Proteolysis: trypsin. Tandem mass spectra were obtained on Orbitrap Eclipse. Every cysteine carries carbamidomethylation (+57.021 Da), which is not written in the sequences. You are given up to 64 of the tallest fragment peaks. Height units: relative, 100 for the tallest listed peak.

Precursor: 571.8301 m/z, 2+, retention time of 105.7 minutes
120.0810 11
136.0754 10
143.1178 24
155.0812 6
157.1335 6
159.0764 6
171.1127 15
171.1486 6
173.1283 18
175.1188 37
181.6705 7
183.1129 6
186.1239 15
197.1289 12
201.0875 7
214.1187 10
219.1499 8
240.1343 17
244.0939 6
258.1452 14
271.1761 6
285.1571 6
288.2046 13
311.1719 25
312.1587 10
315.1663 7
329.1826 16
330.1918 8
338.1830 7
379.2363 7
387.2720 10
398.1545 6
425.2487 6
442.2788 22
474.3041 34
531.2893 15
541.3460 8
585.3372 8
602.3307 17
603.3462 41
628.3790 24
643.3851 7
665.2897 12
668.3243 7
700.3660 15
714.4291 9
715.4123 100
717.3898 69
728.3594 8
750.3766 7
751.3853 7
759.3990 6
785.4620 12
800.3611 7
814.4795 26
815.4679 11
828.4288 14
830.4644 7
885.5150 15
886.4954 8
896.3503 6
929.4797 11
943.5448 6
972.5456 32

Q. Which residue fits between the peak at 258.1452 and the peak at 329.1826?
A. The residue matching the gap of 71.0374 is alanine (A), residue mass 71.0371.

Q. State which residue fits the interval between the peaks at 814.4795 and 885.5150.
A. Peak-to-peak difference 71.0355; matches alanine (A), residue mass 71.0371.

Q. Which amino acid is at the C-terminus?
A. The residue is arginine (R).

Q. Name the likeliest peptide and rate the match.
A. {"AVSAVSSVPAVR": "99%"}

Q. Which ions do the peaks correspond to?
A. {"a2": 143.12, "int(SA)": 159.08, "b2": 171.11, "y1": 175.12, "int(VP)": 197.13, "b3-H2O": 240.13, "b3": 258.15, "b4-H2O": 311.17, "b4": 329.18, "y4-NH3": 425.25, "y4": 442.28, "y5": 541.35, "y6": 628.38, "y7": 715.41, "y8": 814.48, "y9": 885.52, "y10": 972.55}

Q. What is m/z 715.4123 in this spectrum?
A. m/z 715.4123 represents y7, namely the last 7 residues (SSVPAVR), charge 1+.

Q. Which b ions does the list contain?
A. b2, b3 and b4.

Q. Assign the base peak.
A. m/z: 715.4123 | Ion: y7 | Description: the last 7 residues (SSVPAVR), charge 1+